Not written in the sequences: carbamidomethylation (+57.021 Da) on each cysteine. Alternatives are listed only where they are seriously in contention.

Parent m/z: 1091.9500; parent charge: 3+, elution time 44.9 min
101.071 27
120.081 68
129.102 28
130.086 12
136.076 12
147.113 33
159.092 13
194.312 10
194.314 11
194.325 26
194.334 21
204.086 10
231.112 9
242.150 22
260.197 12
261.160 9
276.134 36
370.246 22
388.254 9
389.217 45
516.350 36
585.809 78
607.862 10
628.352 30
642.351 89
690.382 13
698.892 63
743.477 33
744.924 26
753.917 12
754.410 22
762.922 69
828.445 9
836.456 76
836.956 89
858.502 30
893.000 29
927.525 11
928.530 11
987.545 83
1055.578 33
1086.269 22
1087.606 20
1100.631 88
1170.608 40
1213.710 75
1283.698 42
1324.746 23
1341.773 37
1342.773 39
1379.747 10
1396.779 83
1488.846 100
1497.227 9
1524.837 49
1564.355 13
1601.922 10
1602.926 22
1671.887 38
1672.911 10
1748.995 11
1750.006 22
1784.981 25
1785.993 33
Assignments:
147.113  y(1)
260.197  y(2)
388.254  y(3)
516.350  y(4)
743.477  y(6)
858.502  y(7)
987.545  y(8)
1100.631  y(9)
1213.710  y(10)
1341.773  y(11)
1488.846  y(12)
744.924  y(12)^2+
1601.922  y(13)
1748.995  y(14)
927.525  b(8)
1055.578  b(9)
1170.608  b(10)
585.809  b(10)^2+
1283.698  b(11)
642.351  b(11)^2+
1396.779  b(12)
698.892  b(12)^2+
1524.837  b(13)
762.922  b(13)^2+
836.456  b(14)^2+
1784.981  b(15)
893.000  b(15)^2+
129.102  y(1)-18
130.086  y(1)-17
370.246  y(3)-18
1324.746  y(11)-17
1379.747  b(12)-17
690.382  b(12)-17^2+
753.917  b(13)-18^2+
754.410  b(13)-17^2+
242.150  int. LQ
261.160  int. FI
276.134  int. QF
389.217  int. LQF
101.071  Q immonium
120.081  F immonium
836.956  b(14)^2+ 13C
928.530  b(8) 13C
1342.773  y(11) 13C
1602.926  y(13) 13C
1750.006  y(14) 13C
1785.993  b(15) 13C
Proposed peptide: TTEVLRNLQDLLQFIFQLIEDNIKQLK picked at isotope +1 (90%)
PTMs: none; Theoretical neutral mass: 3271.8180 Da; Cleavages seen: 18 of 26; Protein match: Apolipoprotein B-100 (APOB, P04114); Residues: 4292-4318; Taxon: Homo sapiens; Residues whose order the peaks leave open: T1-L8, N22-I23

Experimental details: Species: Homo sapiens. Recorded for this sample: material: blood plasma; clinical group: obesity; extract: undepleted plasma digest. Enzyme: trypsin. MS/MS fragmentation: HCD.